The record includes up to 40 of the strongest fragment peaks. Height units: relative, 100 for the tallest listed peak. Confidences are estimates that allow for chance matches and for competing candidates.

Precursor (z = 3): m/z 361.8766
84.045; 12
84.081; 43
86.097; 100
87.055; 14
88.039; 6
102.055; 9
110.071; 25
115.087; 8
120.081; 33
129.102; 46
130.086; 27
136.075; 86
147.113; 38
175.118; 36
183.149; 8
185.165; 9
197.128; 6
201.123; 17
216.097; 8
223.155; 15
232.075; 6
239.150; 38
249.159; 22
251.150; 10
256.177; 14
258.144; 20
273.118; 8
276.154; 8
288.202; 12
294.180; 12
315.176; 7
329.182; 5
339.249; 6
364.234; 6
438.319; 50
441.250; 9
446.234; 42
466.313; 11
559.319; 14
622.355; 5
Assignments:
84.05: imm. E-H2O
84.08: imm. K-NH3
86.10: imm. L/I
87.06: imm. N
88.04: imm. D
102.06: imm. E
120.08: b2-NH3++
129.10: y1-H2O
130.09: y1-NH3
147.11: y1
239.15: b2-NH3
256.18: b2
258.14: y2-H2O
276.15: y2
438.32: a4
466.31: b4
Matches:
#1 VRPLNDLEK [0.99]
Chemical formula: C47H82N14O15
Calculated monoisotopic mass: 1082.6084 Da
Mass error: -0.4 ppm
Intensity explained: 55%
Backbone bonds with an ion: 4 of 8
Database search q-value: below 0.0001
Protein match: Kinesin heavy chain (A0A3Q0KBF8)
Position in protein: 11-19
Organism: Schistosoma mansoni

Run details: The sample was taken from Schistosoma mansoni. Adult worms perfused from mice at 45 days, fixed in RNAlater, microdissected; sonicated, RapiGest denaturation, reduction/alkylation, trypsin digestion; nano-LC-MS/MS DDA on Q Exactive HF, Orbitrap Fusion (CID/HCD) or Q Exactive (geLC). The sample: material: male head; time: adult, 45 days after mouse infection; sex: male. The peptides come from proteins digested with trypsin.